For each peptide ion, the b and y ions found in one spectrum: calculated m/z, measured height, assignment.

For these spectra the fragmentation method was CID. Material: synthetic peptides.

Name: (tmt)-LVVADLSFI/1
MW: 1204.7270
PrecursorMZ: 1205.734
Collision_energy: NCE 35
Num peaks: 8
343.2543 6 b1
442.3227 9 b2
541.3911 8 b3
612.4282 4 b4
727.4551 54 b5
840.5392 47 b6
927.5712 37 b7
1074.6396 100 b8

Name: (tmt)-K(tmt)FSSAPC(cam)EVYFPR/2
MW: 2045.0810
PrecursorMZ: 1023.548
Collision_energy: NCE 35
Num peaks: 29
419.2401 7 y3
534.2526 10 y8++
582.3035 10 y4
587.4281 50 b1
618.8442 3 b7++
681.3719 67 y5
683.3655 47 b8++
730.3373 3 y12++
732.8997 67 b9++
734.4965 20 b2
810.4145 7 y6
814.4313 63 b10++
821.5286 20 b3
887.9656 30 b11++
908.5605 27 b4
936.4919 13 b12++
970.4451 47 y7
979.5977 100 b5
1067.4979 60 y8
1138.5350 17 y9
1225.5670 20 y10
1236.6812 3 b7
1312.5990 30 y11
1365.7236 43 b8
1459.6675 77 y12
1464.7921 17 b9
1627.8555 13 b10
1774.9238 27 b11
1871.9766 10 b12

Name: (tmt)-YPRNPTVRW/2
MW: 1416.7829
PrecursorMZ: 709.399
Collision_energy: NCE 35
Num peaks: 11
393.2336 10 b1
460.2667 2 y3
513.2856 7 y8++
529.3032 5 b7++
607.3538 100 b8++
646.3874 3 b3
658.3671 10 y5
760.4304 7 b4
772.4100 3 y6
1025.5640 3 y8
1057.5992 7 b7

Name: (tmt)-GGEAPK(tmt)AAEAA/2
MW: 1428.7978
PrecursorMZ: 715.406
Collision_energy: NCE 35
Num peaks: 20
287.1917 2 b1
344.2131 2 b2
361.1718 2 y4
473.2557 21 b3
499.8054 16 b6++
535.3240 28 b7++
543.8033 4 y9++
544.2928 28 b4
570.8425 40 b8++
572.3140 2 y10++
635.3638 100 b9++
641.3456 3 b5
670.8824 80 b10++
789.4668 1 y6
886.5195 32 y7
957.5566 16 y8
998.6035 1 b6
1069.6406 3 b7
1086.5992 3 y9
1143.6207 3 y10

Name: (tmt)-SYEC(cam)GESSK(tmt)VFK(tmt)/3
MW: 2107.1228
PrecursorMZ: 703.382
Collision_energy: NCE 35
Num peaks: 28
317.2022 14 b1
376.2757 30 y1
480.2656 9 b2
490.3389 23 y4++
523.3442 59 y2
533.8549 24 y5++
577.3709 100 y6++
609.3082 38 b3
622.4125 28 y3
641.8922 6 y7++
670.4030 36 y8++
743.8660 60 b9++
750.4183 69 y9++
769.3388 11 b4
793.4003 73 b10++
814.9396 24 y10++
826.3603 6 b5
866.9344 38 b11++
896.4712 60 y11++
955.4029 43 b6
979.6705 7 y4
1042.4349 5 b7
1066.7025 4 y5
1129.4669 6 b8
1153.7345 4 y6
1339.7986 1 y8
1486.7249 1 b9
1585.7932 2 b10

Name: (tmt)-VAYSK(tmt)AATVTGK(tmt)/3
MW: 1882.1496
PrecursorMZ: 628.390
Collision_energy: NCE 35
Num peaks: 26
188.6415 1 y1++
329.2386 16 b1
376.2757 8 y1
400.2757 12 b2
433.2972 22 y2
504.3181 26 b5++
534.3448 46 y3
539.8367 45 b6++
563.3391 11 b3
575.3552 81 b7++
617.4002 9 y8++
633.4133 10 y4
650.3711 3 b4
660.9162 31 y9++
675.4133 30 b9++
725.9371 25 b10++
734.4610 33 y5
742.4479 35 y10++
754.4479 6 b11++
777.9664 100 y11++
805.4981 18 y6
876.5352 15 y7
1078.6661 2 b6
1149.7032 2 b7
1250.7509 1 b8
1349.8193 1 b9

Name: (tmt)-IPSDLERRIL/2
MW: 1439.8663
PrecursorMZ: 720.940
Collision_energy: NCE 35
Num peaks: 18
343.2543 46 b1
400.2610 4 y6++
401.2871 9 y3
457.7745 1 y7++
520.8005 3 b7++
527.3391 3 b3
549.8170 36 y9++
557.3882 52 y4
598.8511 37 b8++
642.3660 100 b4
655.3931 42 b9++
686.4308 4 y5
755.4501 3 b5
799.5148 77 y6
884.4927 48 b6
914.5418 2 y7
1040.5938 6 b7
1098.6266 37 y9

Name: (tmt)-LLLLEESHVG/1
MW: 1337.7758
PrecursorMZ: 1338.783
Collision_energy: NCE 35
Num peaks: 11
456.3383 6 b2
569.4224 15 b3
682.5065 18 b4
770.3679 2 y7
811.5491 29 b5
883.4520 1 y8
940.5917 47 b6
996.5360 3 y9
1027.6237 50 b7
1164.6826 70 b8
1263.7510 100 b9

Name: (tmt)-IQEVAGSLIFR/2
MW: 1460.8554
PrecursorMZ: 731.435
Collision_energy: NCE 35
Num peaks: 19
322.1874 5 y2
343.2543 50 b1
435.2714 7 y3
471.3128 29 b2
548.3555 6 y4
600.3555 69 b3
635.3875 6 y5
692.4090 27 y6
699.4238 47 b4
763.4461 39 y7
770.4610 25 b5
827.4824 11 b6
862.5145 58 y8
914.5145 23 b7
991.5571 35 y9
1027.5985 30 b8
1119.6157 100 y10
1140.6826 42 b9
1287.7510 23 b10

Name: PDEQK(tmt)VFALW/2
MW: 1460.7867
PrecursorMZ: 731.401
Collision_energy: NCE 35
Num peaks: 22
318.1812 8 y2
342.1296 4 b3
389.2183 2 y3
414.2267 6 b5++
463.7609 10 b6++
470.1881 8 b4
496.8102 2 y6++
536.2867 6 y4
537.2951 13 b7++
560.8395 2 y7++
572.8137 51 b8++
625.3608 2 y8++
629.3557 100 b9++
635.3552 9 y5
682.8742 3 y9++
827.4460 10 b5
926.5145 13 b6
992.6130 2 y6
1073.5829 10 b7
1120.6716 2 y7
1144.6200 10 b8
1257.7041 3 b9

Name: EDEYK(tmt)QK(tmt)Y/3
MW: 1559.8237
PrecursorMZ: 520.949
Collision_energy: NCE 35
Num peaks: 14
182.0812 35 y1
245.0768 6 b2
334.2025 12 y3++
374.1194 9 b3
447.7239 41 b5++
511.7532 100 b6++
512.8314 94 y4++
537.1827 6 b4
539.3391 68 y2
594.3631 29 y5++
658.8843 29 y6++
667.3976 79 y3
690.3822 32 b7++
894.4406 3 b5

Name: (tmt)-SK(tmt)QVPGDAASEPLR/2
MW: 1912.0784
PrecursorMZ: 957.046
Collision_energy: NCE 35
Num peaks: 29
385.2558 16 y3
514.2984 1 y4
585.8478 7 b7++
601.3304 2 y5
621.3663 1 b8++
656.8849 2 b9++
672.3675 2 y6
674.4601 5 b2
700.4009 1 b10++
743.4046 100 y7
764.9222 6 b11++
798.9490 4 y13++
802.5187 21 b3
813.4486 3 b12++
858.4316 2 y8
869.9906 5 b13++
901.5871 38 b4
915.4531 3 y9
1012.5058 41 y10
1055.6614 2 b6
1111.5742 8 y11
1170.6884 86 b7
1239.6328 4 y12
1241.7255 3 b8
1312.7626 4 b9
1399.7946 2 b10
1528.8372 20 b11
1596.8907 2 y13
1738.9740 4 b13

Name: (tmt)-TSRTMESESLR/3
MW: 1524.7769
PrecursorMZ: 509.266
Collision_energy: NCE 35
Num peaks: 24
175.1190 30 y1
288.2030 16 y2
296.1585 7 y5++
331.2179 3 b1
338.2030 4 b4++
375.2350 36 y3
403.7232 3 b5++
418.2499 6 b2
468.2445 40 b6++
476.7238 9 y8++
504.2776 17 y4
554.7744 2 y9++
574.3510 4 b3
576.2819 73 b8++
591.3097 52 y5
598.2904 11 y10++
619.7979 100 b9++
675.3987 5 b4
676.3399 74 b10++
720.3522 18 y6
851.3928 8 y7
935.4818 4 b6
952.4404 8 y8
1238.5884 1 b9